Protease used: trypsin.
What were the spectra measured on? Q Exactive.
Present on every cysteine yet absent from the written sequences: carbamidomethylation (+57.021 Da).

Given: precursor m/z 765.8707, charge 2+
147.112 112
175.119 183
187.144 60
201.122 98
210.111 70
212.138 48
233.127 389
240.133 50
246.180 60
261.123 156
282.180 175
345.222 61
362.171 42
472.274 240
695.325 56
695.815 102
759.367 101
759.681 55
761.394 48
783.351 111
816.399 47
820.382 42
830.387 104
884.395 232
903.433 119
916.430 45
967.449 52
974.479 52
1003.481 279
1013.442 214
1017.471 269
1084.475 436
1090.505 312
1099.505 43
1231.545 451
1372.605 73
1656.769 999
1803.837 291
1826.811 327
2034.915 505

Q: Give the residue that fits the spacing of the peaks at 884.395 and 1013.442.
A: The residue matching the gap of 129.047 is glutamate (E), residue mass 129.043.

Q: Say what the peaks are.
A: 147.112 is y(1); 783.351 is y(6); 884.395 is y(7); 1013.442 is y(8); 1084.475 is y(9); 1231.545 is y(10); 201.122 is b(2); 282.180 is b(3)-H2O

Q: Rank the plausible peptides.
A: LSVFAETYENETK
Conf.: almost certain